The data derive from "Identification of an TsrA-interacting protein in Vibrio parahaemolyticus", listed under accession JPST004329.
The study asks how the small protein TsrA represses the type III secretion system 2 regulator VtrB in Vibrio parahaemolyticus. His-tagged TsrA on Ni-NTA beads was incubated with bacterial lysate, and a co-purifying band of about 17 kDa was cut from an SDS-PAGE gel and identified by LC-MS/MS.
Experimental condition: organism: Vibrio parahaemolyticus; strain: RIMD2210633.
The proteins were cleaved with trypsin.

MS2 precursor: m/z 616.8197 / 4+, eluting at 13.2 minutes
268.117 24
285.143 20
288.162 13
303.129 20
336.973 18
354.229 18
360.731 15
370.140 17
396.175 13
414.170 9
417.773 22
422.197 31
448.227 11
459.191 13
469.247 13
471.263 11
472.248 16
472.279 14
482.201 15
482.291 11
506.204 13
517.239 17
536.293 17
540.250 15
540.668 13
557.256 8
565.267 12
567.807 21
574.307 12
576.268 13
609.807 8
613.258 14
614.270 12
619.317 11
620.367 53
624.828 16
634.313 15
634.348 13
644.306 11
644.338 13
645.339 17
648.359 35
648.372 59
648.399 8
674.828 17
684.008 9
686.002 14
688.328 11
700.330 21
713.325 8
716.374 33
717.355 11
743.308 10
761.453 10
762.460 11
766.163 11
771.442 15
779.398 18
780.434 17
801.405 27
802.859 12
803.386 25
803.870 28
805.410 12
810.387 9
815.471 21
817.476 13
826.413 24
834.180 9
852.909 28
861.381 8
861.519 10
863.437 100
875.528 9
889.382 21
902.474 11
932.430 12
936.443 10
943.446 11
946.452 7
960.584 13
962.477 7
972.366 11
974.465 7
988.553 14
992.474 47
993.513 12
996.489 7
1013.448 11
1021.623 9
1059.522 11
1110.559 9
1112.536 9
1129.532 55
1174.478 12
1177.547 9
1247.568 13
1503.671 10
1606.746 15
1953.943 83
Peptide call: LLFHHIVTSESAHEFAANGIDR
ID confidence: firm
Runners-up: none
PTMs: none; Molecular formula: C110H166N32O33; Share of listed intensity explained: 30%; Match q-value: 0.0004; Observed mass: 2463.250 Da; Order not fixed by the main ion series: L1-H4, S9-E10, S11-A12, A17-R22
Matched peaks:
b8-H2O 2+: 472.279
y10 2+: 565.267
a5: 620.367
y12 2+: 644.306
y6: 645.339
b5: 648.359
y7: 716.374
b6: 761.453
b14 2+: 801.405
y15 2+: 802.859
y8: 863.437
y9-H2O: 974.465
y9: 992.474
y10: 1129.532
y14: 1503.671
y18: 1953.943